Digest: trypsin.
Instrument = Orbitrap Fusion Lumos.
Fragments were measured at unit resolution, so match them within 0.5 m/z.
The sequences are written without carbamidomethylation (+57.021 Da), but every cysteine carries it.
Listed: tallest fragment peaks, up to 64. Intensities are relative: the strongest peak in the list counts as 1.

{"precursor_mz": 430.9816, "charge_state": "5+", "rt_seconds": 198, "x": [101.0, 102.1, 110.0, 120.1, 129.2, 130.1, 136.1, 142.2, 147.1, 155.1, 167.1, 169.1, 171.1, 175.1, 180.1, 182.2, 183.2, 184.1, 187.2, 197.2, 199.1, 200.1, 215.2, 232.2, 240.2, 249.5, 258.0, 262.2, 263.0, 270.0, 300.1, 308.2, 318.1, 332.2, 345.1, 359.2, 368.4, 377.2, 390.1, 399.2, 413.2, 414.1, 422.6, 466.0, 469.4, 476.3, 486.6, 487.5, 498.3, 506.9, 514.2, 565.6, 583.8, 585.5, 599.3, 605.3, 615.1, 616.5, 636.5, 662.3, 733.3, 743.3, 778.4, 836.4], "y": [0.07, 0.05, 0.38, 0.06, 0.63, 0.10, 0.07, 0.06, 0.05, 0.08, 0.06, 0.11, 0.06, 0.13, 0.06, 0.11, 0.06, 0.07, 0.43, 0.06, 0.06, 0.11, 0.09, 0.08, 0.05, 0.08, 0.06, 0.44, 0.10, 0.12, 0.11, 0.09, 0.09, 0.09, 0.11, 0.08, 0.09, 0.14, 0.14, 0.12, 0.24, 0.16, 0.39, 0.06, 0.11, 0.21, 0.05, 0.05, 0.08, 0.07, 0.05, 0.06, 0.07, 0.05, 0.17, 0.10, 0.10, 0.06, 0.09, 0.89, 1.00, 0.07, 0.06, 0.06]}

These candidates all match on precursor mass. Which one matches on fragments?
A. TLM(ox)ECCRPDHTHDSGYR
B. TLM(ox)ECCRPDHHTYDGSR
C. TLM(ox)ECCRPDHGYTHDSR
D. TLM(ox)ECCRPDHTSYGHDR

Answer: C

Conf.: secure, 98%
Labelled peaks:
m/z 110.0: immonium H
m/z 136.1: immonium Y
m/z 175.1: y1
m/z 187.2: a2
m/z 197.2: b2-H2O
m/z 215.2: b2
m/z 262.2: y2
m/z 308.2: y5²⁺
m/z 359.2: y3-H2O
m/z 377.2: y3
m/z 486.6: y8²⁺
m/z 514.2: y4
m/z 615.1: y5
m/z 778.4: y6